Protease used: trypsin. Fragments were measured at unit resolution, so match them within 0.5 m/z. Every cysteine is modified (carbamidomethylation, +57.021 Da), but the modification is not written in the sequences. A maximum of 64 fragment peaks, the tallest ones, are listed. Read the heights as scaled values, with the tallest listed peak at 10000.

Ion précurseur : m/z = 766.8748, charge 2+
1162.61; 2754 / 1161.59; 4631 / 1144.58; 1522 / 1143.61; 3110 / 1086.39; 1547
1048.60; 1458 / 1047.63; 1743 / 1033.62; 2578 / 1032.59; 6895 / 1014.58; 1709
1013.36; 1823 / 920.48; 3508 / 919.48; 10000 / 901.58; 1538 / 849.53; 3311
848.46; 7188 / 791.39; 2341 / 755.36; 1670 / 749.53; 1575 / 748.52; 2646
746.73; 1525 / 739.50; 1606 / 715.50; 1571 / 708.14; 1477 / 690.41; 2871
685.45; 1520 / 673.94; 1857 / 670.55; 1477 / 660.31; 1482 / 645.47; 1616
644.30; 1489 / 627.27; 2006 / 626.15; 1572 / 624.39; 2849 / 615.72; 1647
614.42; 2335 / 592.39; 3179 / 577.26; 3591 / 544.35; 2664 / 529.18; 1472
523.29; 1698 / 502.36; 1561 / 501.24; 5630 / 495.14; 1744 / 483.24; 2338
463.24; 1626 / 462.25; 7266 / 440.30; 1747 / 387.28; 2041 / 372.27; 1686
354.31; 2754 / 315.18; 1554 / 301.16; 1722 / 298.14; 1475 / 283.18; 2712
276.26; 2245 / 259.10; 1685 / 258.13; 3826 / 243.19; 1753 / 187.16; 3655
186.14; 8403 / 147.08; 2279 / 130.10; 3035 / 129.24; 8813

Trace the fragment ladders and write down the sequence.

In neutral form, the 2+ precursor at m/z 766.8748 has a mass of 1531.735 Da.

The y series goes from the C-terminus, and its starting value is water plus a proton (19.018):
y1 147.08: +128.06 = K/Q
y2 276.26: +129.18 = E
y? 462.25: +185.99 = possibly W, or A + D, or E + G, or S + V (order not shown)
y? 577.26: +115.01 = D
y? 690.41: +113.15 = L/I
y? 791.39: +100.98 = T
y? 848.46: +57.07 = G
y? 919.48: +71.02 = A
y? 1032.59: +113.11 = L/I
y? 1161.59: +129.00 = E
From the last y ion to the intact peptide (MH+): 371.15 = a gap that this step does not resolve

The b series is read from the N-terminus and starts from a proton (1.007):
b? 372.27: +371.26 = a gap that this step does not resolve
b? 501.24: +128.97 = E
b? 614.42: +113.18 = L/I
b? 685.45: +71.03 = A

Combined: <371.26>ELAGTLD<185.99>E(K/Q). These steps give only the mass of each gap. Each L may be isoleucine.

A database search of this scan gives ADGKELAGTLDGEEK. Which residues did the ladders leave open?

371.26 = ADGK (calculated 371.180)
185.99 = GE (calculated 186.064)
Whole peptide: calculated 1531.737 Da, measured 1531.735.

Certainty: 0.99
Ions assigned: 147.08 (y1) | 258.13 (y2-H2O) | 276.26 (y2) | 354.31 (b4-H2O) | 372.27 (b4) | 387.28 (y3-H2O or y7-H2O^2) | 462.25 (y4) | 463.24 (y4 isotope) | 483.24 (b5-H2O) | 501.24 (b5) | 502.36 (b5 isotope) | 577.26 (y5) | 614.42 (b6) | 645.47 (y12^2) | 673.94 (y13^2) | 685.45 (b7) | 690.41 (y6) | 791.39 (y7) | 848.46 (y8) | 849.53 (y8 isotope) | 919.48 (y9) | 920.48 (y9 isotope) | 1032.59 (y10) | 1033.62 (y10 isotope) | 1161.59 (y11) | 1162.61 (y11 isotope)